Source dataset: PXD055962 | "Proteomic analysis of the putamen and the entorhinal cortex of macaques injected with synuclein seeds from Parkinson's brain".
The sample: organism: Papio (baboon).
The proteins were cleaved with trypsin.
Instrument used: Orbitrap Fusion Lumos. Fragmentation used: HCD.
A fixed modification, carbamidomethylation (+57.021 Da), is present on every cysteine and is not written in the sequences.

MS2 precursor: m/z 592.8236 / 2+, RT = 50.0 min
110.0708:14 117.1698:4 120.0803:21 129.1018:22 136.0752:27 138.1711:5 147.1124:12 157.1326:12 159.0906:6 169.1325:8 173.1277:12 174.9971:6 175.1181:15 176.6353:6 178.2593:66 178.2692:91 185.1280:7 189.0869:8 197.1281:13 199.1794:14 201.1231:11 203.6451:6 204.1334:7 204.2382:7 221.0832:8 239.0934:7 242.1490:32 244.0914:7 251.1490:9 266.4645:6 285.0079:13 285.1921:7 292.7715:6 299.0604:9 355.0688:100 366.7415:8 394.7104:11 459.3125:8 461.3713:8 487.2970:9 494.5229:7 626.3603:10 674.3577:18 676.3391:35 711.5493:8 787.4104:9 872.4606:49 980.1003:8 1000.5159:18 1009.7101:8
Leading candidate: ALGAPVPAFEGR
Conf.: 90%
Other possibilities: nothing close
Formula: C54H85N15O15
Theoretical neutral mass: 1183.6350 Da
Mass error: -1.9 ppm
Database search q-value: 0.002
Protein: Agrin (AGRN, A0A096P2E3)
Residues: 1368-1379
Observed mass: 1183.633 Da
Stretches of unproven order: A1-L2, P5-V6, P7-G11
Ions assigned: 175.12 y1 +R, 676.34 y6, 872.46 y8 +PV, 1000.52 y10 +GA, 185.13 b2 +AL, 242.15 b3 +G, 157.13 a2, 120.08 imm F